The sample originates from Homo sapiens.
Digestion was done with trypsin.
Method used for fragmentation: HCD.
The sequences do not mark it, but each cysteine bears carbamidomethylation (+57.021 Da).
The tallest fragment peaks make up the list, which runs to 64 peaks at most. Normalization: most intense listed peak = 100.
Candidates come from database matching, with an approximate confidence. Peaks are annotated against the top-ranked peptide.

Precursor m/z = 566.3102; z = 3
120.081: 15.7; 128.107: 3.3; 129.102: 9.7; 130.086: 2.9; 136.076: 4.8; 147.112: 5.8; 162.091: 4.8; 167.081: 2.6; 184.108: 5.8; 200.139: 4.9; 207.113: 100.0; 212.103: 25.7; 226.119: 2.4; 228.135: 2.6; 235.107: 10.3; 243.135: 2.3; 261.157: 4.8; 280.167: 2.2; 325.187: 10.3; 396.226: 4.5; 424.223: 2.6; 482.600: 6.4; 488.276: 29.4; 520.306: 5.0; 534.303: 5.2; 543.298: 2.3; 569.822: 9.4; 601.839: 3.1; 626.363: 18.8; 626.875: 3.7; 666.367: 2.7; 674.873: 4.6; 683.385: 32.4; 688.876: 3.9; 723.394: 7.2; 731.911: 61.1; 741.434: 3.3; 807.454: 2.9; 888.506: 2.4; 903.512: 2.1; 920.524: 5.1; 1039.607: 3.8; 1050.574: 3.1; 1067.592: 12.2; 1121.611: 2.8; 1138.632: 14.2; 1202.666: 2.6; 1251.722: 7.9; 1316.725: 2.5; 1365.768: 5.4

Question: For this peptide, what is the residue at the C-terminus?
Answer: Lysine, symbol K.

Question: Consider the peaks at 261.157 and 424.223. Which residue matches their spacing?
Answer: The spacing comes out at 163.066. That corresponds to tyrosine (Y), residue mass 163.063.

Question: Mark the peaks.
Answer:
ion	m/z
y1	147.112
y2	261.157
y3	424.223
y6	807.454
y7	920.524
y8	1067.592
y8(2+)	534.303
y9	1138.632
y9(2+)	569.822
y10	1251.722
y10(2+)	626.363
y11	1365.768
y11(2+)	683.385
y12(2+)	731.911
y12(3+)	488.276
b2	235.107
y1-H2O	129.102
y1-NH3	130.086
y7-NH3	903.512
y8-NH3	1050.574
y9-NH3	1121.611
y11-NH3(2+)	674.873
y12-NH3(2+)	723.394
a2	207.113
PN-CO internal	184.108
NL-CO internal	200.139
PN internal	212.103
NL internal	228.135
PNL internal	325.187
PNLA internal	396.226
immonium F	120.081
immonium Y	136.076

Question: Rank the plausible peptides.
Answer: SFPNLAFIRLNYNK
Estimated confidence: 99%